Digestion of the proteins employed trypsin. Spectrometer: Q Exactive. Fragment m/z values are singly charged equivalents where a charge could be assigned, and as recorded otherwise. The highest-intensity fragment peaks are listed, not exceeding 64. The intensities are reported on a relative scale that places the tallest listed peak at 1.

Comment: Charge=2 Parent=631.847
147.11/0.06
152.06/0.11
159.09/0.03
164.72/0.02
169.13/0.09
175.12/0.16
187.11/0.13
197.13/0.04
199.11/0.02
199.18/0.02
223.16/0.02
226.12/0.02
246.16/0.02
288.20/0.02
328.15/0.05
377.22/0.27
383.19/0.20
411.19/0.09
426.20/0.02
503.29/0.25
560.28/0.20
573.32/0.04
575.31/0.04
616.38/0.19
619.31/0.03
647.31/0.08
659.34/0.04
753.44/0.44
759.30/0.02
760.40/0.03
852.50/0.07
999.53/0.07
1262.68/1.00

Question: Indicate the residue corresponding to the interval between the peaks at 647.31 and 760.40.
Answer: Gap of 113.09 observed, consistent with residue mass 113.08 for leucine or isoleucine (L/I).

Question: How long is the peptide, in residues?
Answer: The peptide is 11 residues long.

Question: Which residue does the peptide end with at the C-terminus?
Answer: Arginine, symbol R.

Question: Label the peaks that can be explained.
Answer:
- 175.12: y1
- 288.20: y2
- 377.22: y6²⁺
- 383.19: a4
- 411.19: b4
- 503.29: y4
- 616.38: y5
- 647.31: b6
- 753.44: y6
- 760.40: b7
- 852.50: y7
- 1262.68: precursor

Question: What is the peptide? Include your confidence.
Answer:
1. [Gln->pyro-Glu]-QEGLVHISQIR, 99%